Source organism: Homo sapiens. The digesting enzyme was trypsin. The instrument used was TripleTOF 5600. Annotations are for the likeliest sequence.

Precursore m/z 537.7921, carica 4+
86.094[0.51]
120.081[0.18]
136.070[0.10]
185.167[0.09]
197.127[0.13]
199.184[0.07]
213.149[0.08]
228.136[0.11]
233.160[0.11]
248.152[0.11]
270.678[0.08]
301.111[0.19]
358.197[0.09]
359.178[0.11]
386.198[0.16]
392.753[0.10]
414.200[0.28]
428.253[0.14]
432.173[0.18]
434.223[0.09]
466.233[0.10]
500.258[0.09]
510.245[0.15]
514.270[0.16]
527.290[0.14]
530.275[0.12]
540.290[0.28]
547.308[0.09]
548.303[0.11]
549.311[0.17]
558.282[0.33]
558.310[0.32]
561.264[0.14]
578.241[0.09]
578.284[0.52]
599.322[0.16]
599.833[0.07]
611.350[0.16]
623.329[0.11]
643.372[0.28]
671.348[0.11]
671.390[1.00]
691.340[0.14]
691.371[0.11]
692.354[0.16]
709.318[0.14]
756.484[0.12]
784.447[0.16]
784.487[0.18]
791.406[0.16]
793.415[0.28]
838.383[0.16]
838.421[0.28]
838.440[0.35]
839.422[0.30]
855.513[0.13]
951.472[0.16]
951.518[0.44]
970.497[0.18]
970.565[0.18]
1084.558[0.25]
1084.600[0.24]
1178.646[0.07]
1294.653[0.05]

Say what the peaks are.
  578.28 y5
  691.37 y6
  838.44 y7
  951.52 y8
  1178.65 y10
  558.31 b5
  671.39 b6
  784.49 b7
  855.51 b8
  428.25 b8²⁺
  1084.56 b10
  599.32 b11²⁺
  561.26 y5-NH3
  540.29 b5-H2O
  756.48 a7
  414.20 int(IADN)
  432.17 int(SDQT)
  86.09 immonium L/I
  120.08 immonium F

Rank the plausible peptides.
RQATTIIADNIIFLSDQTK
Confidence in the match: firm, 99%